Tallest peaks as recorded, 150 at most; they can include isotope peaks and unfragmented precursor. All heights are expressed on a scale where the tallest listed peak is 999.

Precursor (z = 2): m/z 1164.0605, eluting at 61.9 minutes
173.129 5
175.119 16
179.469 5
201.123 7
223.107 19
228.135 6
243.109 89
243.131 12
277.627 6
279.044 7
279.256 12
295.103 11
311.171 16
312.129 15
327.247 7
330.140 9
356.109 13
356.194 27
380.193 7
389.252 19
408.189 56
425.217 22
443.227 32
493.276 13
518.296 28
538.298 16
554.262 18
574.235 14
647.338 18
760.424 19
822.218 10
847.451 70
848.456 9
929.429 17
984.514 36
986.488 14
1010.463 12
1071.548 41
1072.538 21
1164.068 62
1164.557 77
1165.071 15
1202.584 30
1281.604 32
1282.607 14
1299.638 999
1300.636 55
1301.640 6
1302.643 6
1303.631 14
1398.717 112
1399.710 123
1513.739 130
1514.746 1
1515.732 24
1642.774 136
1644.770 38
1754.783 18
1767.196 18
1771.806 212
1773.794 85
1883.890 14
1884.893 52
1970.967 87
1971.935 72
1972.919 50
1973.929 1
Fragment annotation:
- 175.12: y1 +R
- 389.25: y3 +TL
- 518.30: y4 +E
- 647.34: y5 +E
- 760.42: y6 +L
- 847.45: y7 +S
- 984.51: y8 +H
- 1071.55: y9 +S
- 1202.58: y10 +M
- 1299.64: y11 +P
- 1398.72: y12 +V
- 1513.74: y13 +D
- 1642.77: y14 +E
- 1771.81: y15 +E
- 1884.89: y16 +I
- 1971.94: y17 +S
- 986.49: y17++
- 243.11: b3 +GGQ
- 356.19: b4 +I
- 443.23: b5 +S
- 929.43: b9
- 1754.78: y15-NH3
- 425.22: b5-H2O
- 538.30: b6-H2O
- 1164.07: parent++
- 173.13: internal IS-CO
- 201.12: internal IS
- 312.13: internal SHS
- 848.46: y7 isotope
- 1300.64: y11 isotope
- 1301.64: y11 2nd isotope
- 1302.64: y11 3rd isotope
- 1399.71: y12 isotope
- 1514.75: y13 isotope
Best hit: GGQISIEEDVPMSHSLEETLR
P(correct): 99%
PTMs: none | Explained intensity: 77% | Taxon: Candida albicans

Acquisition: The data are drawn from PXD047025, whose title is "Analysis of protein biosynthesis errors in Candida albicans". Biological source: Candida albicans. Recorded for this sample: strain: T0; genotype: wild type; material: cells; medium: YPD; time: exponential phase (OD 1.0-1.5). Peptides were produced with trypsin as the protease. Instrument | Q Exactive.